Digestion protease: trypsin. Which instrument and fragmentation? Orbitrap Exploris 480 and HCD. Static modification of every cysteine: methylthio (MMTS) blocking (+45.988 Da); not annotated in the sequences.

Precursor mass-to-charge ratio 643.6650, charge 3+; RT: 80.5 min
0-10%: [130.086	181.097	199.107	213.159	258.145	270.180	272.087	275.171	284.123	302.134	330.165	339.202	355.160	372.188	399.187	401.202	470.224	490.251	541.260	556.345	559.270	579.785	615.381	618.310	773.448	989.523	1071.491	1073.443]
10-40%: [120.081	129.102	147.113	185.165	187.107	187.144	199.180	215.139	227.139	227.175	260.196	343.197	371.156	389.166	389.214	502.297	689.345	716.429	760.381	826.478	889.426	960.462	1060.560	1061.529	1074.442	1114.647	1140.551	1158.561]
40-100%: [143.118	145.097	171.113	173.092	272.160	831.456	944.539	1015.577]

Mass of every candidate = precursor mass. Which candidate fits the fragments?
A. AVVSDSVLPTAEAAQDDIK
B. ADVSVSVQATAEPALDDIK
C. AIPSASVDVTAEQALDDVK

A - AVVSDSVLPTAEAAQDDIK.

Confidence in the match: 0.99
Interpreted peaks:
129.102,y1-H2O
130.086,y1-NH3
143.118,a2
147.113,y1
171.113,b2
260.196,y2
270.180,b3
284.123,int VSD-H2O
302.134,int VSD
339.202,b4-H2O
389.166,int VSDS
399.187,int PTAE
401.202,int VVSD
470.224,int PTAEA
490.251,y4
541.260,b6-H2O
559.270,b6
579.785,y11^2+
618.310,y5
689.345,y6
760.381,y7
889.426,y8
960.462,y9
1140.551,y11-H2O
1158.561,y11